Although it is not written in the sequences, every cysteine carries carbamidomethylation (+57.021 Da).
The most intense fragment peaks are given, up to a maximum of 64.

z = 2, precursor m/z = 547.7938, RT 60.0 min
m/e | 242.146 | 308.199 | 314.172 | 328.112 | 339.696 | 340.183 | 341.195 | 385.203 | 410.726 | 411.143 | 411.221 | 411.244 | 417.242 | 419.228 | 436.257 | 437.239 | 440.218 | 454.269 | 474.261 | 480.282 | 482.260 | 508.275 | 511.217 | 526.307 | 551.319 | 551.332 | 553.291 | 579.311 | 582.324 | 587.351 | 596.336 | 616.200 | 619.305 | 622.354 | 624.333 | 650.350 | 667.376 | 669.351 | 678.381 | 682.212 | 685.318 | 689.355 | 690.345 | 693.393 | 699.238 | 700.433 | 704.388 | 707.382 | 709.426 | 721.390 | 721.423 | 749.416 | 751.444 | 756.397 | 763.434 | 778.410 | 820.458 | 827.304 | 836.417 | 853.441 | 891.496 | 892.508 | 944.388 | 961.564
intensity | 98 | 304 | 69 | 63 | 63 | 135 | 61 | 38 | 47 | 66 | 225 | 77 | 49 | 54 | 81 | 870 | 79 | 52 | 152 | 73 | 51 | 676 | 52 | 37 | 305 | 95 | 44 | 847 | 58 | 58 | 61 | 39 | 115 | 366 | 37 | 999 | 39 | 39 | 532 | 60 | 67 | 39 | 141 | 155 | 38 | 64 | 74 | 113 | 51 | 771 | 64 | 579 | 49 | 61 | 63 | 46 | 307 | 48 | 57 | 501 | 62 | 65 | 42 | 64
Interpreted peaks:
756.397  y8
853.441  y9
242.146  b2
436.257  b4
678.381  b6
749.416  b7
820.458  b8
891.496  b9
836.417  y9-NH3
419.228  b4-NH3
721.423  a7
308.199  int(PPI)
314.172  int(IEA)
411.221  int(PIEA)
437.239  int(PPIE)
482.260  int(PIEAA)
508.275  int(PPIEA)
579.311  int(PPIEAA)
892.508  b9 isotope
ID: IQPPIEAAAAN (confidence 0.99)
PTMs: none; Calculated mass: 1093.5768 Da; Error: -3.4 ppm; Intensity explained: 51%; Protein match: Probable acyl-CoA desaturase (SPCC1281.06c, O94523); Residues: 469-479; Protein's organism: Schizosaccharomyces pombe; Neutral mass: 1093.573 Da; Residues the ladder does not order: I1-Q2, I5-E6, A10-N11

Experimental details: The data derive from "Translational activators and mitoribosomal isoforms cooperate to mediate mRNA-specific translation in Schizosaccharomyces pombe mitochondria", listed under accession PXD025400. Sample source (organism): Schizosaccharomyces pombe 927. Recorded for this sample: material: mitochondria; extract: anti-cMyc immunoprecipitate. The proteins underwent trypsin digestion. Measurements were performed with timsTOF Pro as the instrument.